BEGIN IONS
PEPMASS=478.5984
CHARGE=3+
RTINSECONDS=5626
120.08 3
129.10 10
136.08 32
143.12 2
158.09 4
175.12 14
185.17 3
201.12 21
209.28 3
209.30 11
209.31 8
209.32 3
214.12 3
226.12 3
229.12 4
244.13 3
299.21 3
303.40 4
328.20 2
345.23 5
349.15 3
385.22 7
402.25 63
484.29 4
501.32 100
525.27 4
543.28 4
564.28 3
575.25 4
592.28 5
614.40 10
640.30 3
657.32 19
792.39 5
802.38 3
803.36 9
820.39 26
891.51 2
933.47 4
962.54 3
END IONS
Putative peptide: DLDKANYIVGGLR, 99%
Molecular formula: C63H104N18O20; Theoretical neutral mass: 1432.7674 Da; Precursor neutral mass: 1432.773 Da
Interpreted peaks: 175.12 is y1, 345.23 is y3, 402.25 is y4, 501.32 is y5, 614.40 is y6, 891.51 is y8, 962.54 is y9, 229.12 is b2, 543.28 is b5, 657.32 is b6, 820.39 is b7, 933.47 is b8, 158.09 is y1-NH3, 328.20 is y3-NH3, 385.22 is y4-NH3, 484.29 is y5-NH3, 525.27 is b5-H2O, 640.30 is b6-NH3, 802.38 is b7-H2O, 803.36 is b7-NH3, 201.12 is a2, 792.39 is a7, 214.12 is int(VGG), 244.13 is int(DK), 349.15 is int(ANY), 136.08 is imm Y

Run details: The sample under study is from Drosophila melanogaster. Protease: trypsin. Fragmentation type: HCD.